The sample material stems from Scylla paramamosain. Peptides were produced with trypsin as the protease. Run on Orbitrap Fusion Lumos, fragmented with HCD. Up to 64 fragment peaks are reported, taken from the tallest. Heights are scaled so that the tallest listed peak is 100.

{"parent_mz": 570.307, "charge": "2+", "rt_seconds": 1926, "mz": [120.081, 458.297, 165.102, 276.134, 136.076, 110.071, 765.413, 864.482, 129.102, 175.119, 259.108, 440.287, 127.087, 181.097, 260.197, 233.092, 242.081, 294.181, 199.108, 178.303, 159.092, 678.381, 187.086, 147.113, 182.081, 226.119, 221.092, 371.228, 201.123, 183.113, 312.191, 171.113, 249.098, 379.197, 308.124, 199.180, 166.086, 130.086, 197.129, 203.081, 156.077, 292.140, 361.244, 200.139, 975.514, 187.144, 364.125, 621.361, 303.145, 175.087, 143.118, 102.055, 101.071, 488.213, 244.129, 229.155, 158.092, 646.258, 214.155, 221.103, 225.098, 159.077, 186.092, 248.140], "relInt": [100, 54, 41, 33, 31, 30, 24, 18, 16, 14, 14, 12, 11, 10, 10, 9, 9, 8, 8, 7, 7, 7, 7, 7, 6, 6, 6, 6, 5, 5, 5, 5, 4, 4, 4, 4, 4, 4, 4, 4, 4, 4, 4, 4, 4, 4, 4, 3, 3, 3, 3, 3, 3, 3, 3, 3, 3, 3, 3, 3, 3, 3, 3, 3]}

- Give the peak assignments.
  147.11: y1+ +K; 260.20: y2+ +L; 361.24: y3+ +T; 458.30: y4+ +P; 621.36: y5+ +Y; 678.38: y6+ +G; 765.41: y7+ +S; 864.48: y8+ +V; 276.13: b2+ +FQ; 129.10: y1-H2O+; 130.09: y1-NH3+; 440.29: y4-H2O+; 975.51: y9-NH3+; 259.11: b2-NH3+; 248.14: a2+; 171.11: internal PT-CO; 181.10: internal PT-H2O; 199.11: internal PT; 221.09: internal GY; 226.12: internal VSG-H2O; 244.13: internal VSG; 294.18: internal PTL-H2O; 308.12: internal SGY; 312.19: internal PTL; 101.07: imm(Q); 120.08: imm(F); 136.08: imm(Y)

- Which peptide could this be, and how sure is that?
  1) FQVSGYPTLK - near certain